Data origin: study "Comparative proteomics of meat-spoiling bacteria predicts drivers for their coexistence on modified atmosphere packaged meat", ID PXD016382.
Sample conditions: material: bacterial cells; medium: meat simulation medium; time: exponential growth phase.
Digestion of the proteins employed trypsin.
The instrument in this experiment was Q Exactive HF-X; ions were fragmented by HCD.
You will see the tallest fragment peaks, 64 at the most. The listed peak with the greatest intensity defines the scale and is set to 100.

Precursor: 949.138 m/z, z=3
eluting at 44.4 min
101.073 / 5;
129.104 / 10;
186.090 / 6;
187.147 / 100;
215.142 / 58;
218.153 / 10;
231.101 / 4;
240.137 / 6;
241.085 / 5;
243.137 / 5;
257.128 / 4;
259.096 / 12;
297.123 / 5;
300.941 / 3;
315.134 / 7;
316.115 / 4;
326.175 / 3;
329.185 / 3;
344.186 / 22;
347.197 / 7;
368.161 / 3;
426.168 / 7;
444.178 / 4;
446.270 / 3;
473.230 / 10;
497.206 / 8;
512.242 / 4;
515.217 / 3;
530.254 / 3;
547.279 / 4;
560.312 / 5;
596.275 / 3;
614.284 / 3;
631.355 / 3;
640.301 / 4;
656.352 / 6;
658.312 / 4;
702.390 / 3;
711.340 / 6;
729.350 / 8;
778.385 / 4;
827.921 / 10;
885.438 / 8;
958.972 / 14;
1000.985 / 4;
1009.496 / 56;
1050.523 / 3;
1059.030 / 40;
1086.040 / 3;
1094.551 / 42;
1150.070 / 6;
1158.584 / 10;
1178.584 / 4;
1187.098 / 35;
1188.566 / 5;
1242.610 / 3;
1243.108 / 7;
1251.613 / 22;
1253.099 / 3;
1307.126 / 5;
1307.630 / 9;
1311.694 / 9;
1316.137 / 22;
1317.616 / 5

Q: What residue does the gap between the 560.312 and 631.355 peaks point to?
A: Gap 71.043: alanine (A), residue mass 71.037.

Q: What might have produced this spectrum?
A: TLEEGQAVTFDVEDGNRGPQAANVEKA, near certain

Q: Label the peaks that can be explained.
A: 218.153 [y2]; 347.197 [y3]; 446.270 [y4]; 560.312 [y5]; 631.355 [y6]; 702.390 [y7]; 1311.694 [y13]; 656.352 [y13 2+]; 778.385 [y15 2+]; 827.921 [y16 2+]; 885.438 [y17 2+]; 958.972 [y18 2+]; 1009.496 [y19 2+]; 1059.030 [y20 2+]; 1094.551 [y21 2+]; 1158.584 [y22 2+]; 1187.098 [y23 2+]; 1251.613 [y24 2+]; 1316.137 [y25 2+]; 215.142 [b2]; 344.186 [b3]; 473.230 [b4]; 530.254 [b5]; 658.312 [b6]; 729.350 [b7]; 329.185 [y3-H2O]; 1000.985 [y19-NH3 2+]; 1050.523 [y20-NH3 2+]; 1086.040 [y21-NH3 2+]; 1150.070 [y22-NH3 2+]; 1178.584 [y23-NH3 2+]; 1242.610 [y24-H2O 2+]; 1243.108 [y24-NH3 2+]; 1307.126 [y25-H2O 2+]; 1307.630 [y25-NH3 2+]; 326.175 [b3-H2O]; 512.242 [b5-H2O]; 640.301 [b6-H2O]; 711.340 [b7-H2O]; 187.147 [a2]; 186.090 [int. GQ]; 231.101 [int. EE-CO]; 241.085 [int. EE-H2O]; 243.137 [int. LE]; 257.128 [int. GQA]; 259.096 [int. EE]; 297.123 [int. EGQ-H2O]; 315.134 [int. EGQ]; 316.115 [int. EEG]; 444.178 [int. EEGQ]; 101.073 [imm. Q]

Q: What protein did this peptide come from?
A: Cold-shock protein (RAK27_16310, A0AAW9K9G6, Carnobacterium maltaromaticum), residues 40 to 66.